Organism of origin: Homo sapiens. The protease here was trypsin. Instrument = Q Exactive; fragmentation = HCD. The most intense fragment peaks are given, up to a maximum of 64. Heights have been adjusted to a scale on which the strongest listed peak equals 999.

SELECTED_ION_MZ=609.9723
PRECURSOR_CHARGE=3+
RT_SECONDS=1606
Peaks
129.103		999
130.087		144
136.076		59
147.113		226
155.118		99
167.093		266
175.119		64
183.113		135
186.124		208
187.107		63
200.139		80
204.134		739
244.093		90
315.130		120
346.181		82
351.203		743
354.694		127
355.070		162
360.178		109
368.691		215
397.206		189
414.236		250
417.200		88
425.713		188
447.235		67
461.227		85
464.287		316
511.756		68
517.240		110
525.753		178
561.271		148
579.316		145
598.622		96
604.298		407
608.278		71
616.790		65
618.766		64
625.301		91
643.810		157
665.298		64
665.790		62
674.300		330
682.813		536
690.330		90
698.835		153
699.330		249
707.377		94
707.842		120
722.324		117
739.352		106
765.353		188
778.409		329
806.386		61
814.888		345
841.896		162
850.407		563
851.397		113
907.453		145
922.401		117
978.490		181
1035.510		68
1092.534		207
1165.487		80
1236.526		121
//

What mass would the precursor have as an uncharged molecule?
Take the m/z, subtract 1.00728, multiply what remains by 3, and you get 1826.895 Da.

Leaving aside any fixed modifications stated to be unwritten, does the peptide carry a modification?
Yes. What should be reported: carbamidomethylation on H6.

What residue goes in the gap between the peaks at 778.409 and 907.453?
The peaks are 129.044 apart, matching glutamate (E) with residue mass 129.043.

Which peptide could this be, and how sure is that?
1. KAVDQH[Carbamidomethyl]NAEAQDIFGK [90%]

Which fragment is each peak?
129.103	y1-18
130.087	y1-17
147.113	y1
183.113	b2-17
186.124	y2-18
187.107	y2-17
200.139	b2
204.134	y2
244.093	internal-DQ
315.130	internal-NAE
351.203	y3
360.178	b6-17(2+)
368.691	b6(2+)
397.206	b4-17
414.236	b4
417.200	b7-17(2+)
425.713	b7(2+)
461.227	b8(2+)
464.287	y4
517.240	b9-17(2+)
525.753	b9(2+)
561.271	b10(2+)
579.316	y5
604.298	precursor-17(3+)
616.790	b11-17(2+)
625.301	b11(2+)
643.810	y11(2+)
674.300	b12-17(2+)
682.813	b12(2+)
698.835	y12-18(2+)
699.330	y12-17(2+)
707.377	y6
707.842	y12(2+)
739.352	b13(2+)
765.353	y13(2+)
778.409	y7
814.888	y14(2+)
841.896	y15-17(2+)
907.453	y8
978.490	y9
1092.534	y10

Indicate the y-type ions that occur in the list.
y1, y2, y3, y4, y5, y6, y7, y8, y9, y10, y11, y12, y13 and y14.

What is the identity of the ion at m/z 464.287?
m/z 464.287 represents y4, namely the last 4 residues (IFGK), charge 1+.